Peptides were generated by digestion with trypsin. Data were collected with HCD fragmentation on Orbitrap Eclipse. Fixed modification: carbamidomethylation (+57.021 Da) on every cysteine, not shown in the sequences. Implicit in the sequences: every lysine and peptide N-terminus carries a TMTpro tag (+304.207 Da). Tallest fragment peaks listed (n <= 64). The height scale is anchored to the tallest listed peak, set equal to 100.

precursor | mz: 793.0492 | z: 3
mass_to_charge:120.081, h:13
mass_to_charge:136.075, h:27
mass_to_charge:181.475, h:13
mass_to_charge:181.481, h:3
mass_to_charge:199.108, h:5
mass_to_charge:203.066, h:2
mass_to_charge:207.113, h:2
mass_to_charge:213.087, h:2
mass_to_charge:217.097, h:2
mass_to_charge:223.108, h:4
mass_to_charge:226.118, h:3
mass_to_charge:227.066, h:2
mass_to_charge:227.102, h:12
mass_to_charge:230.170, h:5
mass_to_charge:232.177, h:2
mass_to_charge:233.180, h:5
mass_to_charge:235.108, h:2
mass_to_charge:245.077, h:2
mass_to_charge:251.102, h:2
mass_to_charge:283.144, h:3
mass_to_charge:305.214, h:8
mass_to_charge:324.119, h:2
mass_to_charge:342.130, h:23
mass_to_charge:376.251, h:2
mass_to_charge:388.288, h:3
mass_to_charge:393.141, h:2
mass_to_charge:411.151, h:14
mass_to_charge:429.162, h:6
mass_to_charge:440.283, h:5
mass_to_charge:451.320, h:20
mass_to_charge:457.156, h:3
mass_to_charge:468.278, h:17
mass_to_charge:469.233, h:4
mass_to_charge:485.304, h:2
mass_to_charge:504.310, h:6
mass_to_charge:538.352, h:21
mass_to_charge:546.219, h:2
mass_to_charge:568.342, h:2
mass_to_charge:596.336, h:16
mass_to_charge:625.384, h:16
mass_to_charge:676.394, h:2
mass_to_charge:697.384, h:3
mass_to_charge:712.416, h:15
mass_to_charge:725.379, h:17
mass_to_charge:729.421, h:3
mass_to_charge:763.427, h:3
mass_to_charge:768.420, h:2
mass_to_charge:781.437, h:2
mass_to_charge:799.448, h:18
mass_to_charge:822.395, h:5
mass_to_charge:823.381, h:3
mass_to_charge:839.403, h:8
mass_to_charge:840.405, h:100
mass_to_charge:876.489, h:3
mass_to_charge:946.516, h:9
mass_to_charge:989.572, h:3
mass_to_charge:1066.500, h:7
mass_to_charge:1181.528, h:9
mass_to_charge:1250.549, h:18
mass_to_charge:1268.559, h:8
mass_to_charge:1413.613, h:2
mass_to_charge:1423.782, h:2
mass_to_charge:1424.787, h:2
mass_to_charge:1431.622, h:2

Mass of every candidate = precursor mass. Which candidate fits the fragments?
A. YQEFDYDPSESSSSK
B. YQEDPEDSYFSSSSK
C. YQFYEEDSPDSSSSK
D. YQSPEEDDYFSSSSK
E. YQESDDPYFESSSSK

B = YQEDPEDSYFSSSSK.

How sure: confident
Fragment matches: 451.320 -> y1, 538.352 -> y2, 625.384 -> y3, 712.416 -> y4, 799.448 -> y5, 946.516 -> y6, 468.278 -> b1, 596.336 -> b2, 725.379 -> b3, 840.405 -> b4, 1066.500 -> b6, 1181.528 -> b7, 1268.559 -> b8, 1431.622 -> b9, 781.437 -> y5-H2O, 822.395 -> b4-H2O, 823.381 -> b4-NH3, 1250.549 -> b8-H2O, 1413.613 -> b9-H2O, 440.283 -> a1, 568.342 -> a2, 697.384 -> a3, 199.108 -> int(PE-CO), 203.066 -> int(DS), 207.113 -> int(FS-CO), 213.087 -> int(DP), 217.097 -> int(FS-H2O), 223.108 -> int(SY-CO), 227.066 -> int(ED-H2O), 227.102 -> int(PE), 235.108 -> int(FS), 245.077 -> int(ED), 251.102 -> int(SY), 324.119 -> int(EDP-H2O), 342.130 -> int(EDP), 429.162 -> int(PEDS), 457.156 -> int(DPED), 120.081 -> immonium F, 136.075 -> immonium Y, 305.214 -> tag ion